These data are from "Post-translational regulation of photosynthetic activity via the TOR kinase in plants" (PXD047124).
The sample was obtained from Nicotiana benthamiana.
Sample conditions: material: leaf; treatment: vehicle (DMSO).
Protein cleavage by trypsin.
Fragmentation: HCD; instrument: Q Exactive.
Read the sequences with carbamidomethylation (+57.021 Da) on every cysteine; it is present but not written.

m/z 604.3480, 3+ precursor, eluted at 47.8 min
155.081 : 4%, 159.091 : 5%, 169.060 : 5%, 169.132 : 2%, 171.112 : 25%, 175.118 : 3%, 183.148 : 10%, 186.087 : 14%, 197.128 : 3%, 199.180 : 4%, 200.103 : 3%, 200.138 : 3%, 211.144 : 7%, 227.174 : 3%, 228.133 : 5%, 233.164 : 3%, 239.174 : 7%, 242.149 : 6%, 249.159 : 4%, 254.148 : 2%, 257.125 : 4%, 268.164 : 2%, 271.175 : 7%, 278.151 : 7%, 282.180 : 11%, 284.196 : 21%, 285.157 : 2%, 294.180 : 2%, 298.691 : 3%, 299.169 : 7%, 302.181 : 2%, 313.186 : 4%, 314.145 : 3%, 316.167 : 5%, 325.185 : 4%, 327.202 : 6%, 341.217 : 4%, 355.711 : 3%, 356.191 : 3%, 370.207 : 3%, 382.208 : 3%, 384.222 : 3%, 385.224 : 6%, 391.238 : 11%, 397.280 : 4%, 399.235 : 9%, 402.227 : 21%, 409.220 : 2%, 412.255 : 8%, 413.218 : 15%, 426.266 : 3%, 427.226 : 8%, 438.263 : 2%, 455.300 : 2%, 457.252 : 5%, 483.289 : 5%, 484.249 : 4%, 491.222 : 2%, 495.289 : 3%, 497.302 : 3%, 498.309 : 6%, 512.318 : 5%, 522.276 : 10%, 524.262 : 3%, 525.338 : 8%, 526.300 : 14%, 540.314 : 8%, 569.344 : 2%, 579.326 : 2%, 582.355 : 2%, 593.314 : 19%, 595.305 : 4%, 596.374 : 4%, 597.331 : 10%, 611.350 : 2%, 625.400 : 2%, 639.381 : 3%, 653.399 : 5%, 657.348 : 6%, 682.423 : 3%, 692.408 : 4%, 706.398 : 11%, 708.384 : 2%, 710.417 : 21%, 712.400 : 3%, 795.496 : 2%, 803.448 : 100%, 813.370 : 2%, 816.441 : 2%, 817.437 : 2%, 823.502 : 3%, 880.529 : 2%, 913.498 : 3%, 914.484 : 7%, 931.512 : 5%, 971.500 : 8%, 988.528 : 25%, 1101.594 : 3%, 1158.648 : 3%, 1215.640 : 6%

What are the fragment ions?
803.45 (y7) | 171.11 (b2) | 988.53 (y9) | 284.20 (b3) | 710.42 (b9) | 402.23 (y7^2) | 593.31 (y5) | 413.22 (int(PLAM)) | 526.30 (int(PLAML)) | 186.09 (int(GQ)) | 706.40 (y6) | 391.24 (y3) | 282.18 (int(PLA)) | 522.28 (y4) | 183.15 (int(PL-28)) | 525.34 (b6) | 971.50 (y9-17) | 211.14 (int(PL)) | 278.15 (y2) | 914.48 (y8-17) | 299.17 (int(IGQ)) | 657.35 (int(PLAMLM)) | 242.15 (int(LGA)) | 228.13 (int(GGI)) | 653.40 (b8) | 931.51 (y8) | 316.17 (int(LAM)) | 313.19 (int(LGAA)) | 692.41 (b9-18) | 199.18 (int(IL-28)) | 397.28 (b4) | 596.37 (b7) | 257.13 (int(GAAG)) | 356.19 (int(GIGQ)) | 227.17 (int(IL)) | 823.50 (b10) | 682.42 (a9) | 200.10 (int(GAA)) | 880.53 (b11) | 625.40 (a8) | 285.16 (int(GGIG))

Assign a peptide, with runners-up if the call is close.
VAILGAAGGIGQPLAMLMK (0.99)

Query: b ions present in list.
b2, b3, b4, b6, b7, b8, b9, b10 and b11.

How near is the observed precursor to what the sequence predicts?
m/z (calc) = 604.3476; error = +0.7 ppm.